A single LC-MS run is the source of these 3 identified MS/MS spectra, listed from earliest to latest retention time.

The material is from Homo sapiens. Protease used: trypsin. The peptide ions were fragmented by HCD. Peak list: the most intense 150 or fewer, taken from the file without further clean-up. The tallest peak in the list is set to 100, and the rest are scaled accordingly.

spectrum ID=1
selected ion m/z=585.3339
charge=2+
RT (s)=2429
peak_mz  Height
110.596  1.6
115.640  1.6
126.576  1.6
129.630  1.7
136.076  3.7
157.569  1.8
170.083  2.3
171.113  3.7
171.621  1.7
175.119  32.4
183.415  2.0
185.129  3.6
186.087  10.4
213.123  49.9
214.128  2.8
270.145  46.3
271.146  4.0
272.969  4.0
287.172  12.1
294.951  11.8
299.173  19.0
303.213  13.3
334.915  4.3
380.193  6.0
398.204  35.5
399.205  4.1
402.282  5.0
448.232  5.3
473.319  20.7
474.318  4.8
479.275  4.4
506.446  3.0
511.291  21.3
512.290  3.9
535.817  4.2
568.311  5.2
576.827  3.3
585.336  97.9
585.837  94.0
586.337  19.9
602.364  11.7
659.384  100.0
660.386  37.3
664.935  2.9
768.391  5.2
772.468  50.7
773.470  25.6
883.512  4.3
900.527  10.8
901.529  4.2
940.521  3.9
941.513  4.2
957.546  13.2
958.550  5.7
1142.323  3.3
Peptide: [Acetyl]-GLGQLGEAVKR, secure
Identified fragments: y1 +R at 175.119, y2 +K at 303.213, y3 +V at 402.282, y4 +A at 473.319, y5 +E at 602.364, y6 +G at 659.384, y7 +L at 772.468, y8 +Q at 900.527, y9 +G at 957.546, y9^2 at 479.275, y10^2 +L at 535.817, b2 +[Acetyl]-GL at 213.123, b3 +G at 270.145, b4 +Q at 398.204, b5 +L at 511.291, b6 +G at 568.311, b8 +EA at 768.391, y9-17 at 940.521, b4-18 at 380.193, a2 at 185.129, precursor-17^2 at 576.827, precursor^2 at 585.336, internal LG at 171.113, internal GQ at 186.087, internal LGQ at 299.173, b2 13C at 214.128, b3 13C at 271.146, b4 13C at 399.205, y4 13C at 474.318, b5 13C at 512.290, precursor^2 13C at 585.837, precursor^2 13C2 at 586.337, y6 13C at 660.386, y7 13C at 773.470, y8 13C at 901.529, y9 13C at 958.550

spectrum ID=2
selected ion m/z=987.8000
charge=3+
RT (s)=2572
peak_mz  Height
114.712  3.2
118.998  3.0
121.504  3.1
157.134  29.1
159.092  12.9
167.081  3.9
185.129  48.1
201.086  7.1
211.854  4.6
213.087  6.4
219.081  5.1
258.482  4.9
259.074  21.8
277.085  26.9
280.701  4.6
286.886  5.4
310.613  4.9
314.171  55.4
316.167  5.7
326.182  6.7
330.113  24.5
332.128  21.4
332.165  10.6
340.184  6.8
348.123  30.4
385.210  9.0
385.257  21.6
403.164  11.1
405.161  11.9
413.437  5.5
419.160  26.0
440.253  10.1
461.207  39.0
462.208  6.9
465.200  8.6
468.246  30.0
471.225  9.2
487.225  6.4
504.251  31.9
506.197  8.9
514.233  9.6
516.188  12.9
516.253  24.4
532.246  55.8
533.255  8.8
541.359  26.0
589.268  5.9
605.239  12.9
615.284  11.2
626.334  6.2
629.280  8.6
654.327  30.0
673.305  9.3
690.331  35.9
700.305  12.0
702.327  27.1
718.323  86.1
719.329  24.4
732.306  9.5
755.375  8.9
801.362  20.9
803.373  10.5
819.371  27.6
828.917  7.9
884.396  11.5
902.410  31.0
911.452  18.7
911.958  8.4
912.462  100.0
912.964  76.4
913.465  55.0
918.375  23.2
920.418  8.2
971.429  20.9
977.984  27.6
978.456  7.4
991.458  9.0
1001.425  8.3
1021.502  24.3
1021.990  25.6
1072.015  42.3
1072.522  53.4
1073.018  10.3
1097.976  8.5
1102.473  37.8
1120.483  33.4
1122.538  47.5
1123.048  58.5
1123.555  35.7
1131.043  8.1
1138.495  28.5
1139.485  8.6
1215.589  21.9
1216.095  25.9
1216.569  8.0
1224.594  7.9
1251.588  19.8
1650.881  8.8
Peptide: LAEM[Oxidation]AWTTSMPAPTTTTPEEEERPLR, probable
Identified fragments: y3 +PLR at 385.257, y4 +R at 541.359, y16^2 at 912.462, y17^2 +M at 977.984, y18^2 +S at 1021.502, y19^2 +T at 1072.015, y20^2 +T at 1122.538, y21^2 +W at 1215.589, b2 +LA at 185.129, b3 +E at 314.171, b4 +M[Oxidation] at 461.207, b5 +A at 532.246, b6 +W at 718.323, b7 +T at 819.371, b8 +T at 920.418, b10 +SM at 1138.495, y7-17 at 911.452, b5-64 at 468.246, b5-18 at 514.233, b6-64 at 654.327, b6-18 at 700.305, b7-64 at 755.375, b7-18 at 801.362, b8-18 at 902.410, b10-18 at 1120.483, a2 at 157.134, a5 at 504.251, a6 at 690.331, internal AE at 201.086, internal M[Oxidation]A at 219.081, internal EM[Oxidation]-18 at 259.074, internal EM[Oxidation] at 277.085, internal AEM[Oxidation]-18 at 330.113, internal AEM[Oxidation] at 348.123, internal M[Oxidation]AW at 405.161, internal AEM[Oxidation]A at 419.160, imm(W) at 159.092, b4 13C at 462.208, b6 13C at 719.329, y16^2 13C at 912.964, y16^2 13C2 at 913.465, y19^2 13C at 1072.522, y19^2 13C2 at 1073.018, y20^2 13C at 1123.048, y20^2 13C2 at 1123.555, y21^2 13C at 1216.095

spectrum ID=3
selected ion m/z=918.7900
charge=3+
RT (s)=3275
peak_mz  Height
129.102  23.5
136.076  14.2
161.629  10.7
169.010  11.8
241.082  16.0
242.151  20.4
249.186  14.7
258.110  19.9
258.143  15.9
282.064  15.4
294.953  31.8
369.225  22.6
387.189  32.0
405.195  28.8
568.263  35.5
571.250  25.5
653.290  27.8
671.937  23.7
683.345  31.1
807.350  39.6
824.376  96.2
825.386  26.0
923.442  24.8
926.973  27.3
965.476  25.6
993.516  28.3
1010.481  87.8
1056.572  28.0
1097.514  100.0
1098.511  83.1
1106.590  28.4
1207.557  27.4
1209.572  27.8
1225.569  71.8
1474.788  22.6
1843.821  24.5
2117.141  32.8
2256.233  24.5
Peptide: QKQETLQEEITSLQSSVQQYEEK via the M+1 peak, probable
Identified fragments: y3 +EEK at 405.195, y4 +Y at 568.263, y6 +QQ at 824.376, y7 +V at 923.442, y8 +S at 1010.481, y9 +S at 1097.514, y10 +Q at 1225.569, b17^2 at 965.476, y1-18 at 129.102, y2-18 at 258.143, y3-18 at 387.189, y6-17 at 807.350, y10-18 at 1207.557, internal LQ at 242.151, internal QE at 258.110, imm(Y) at 136.076, y6 13C at 825.386, y9 13C at 1098.511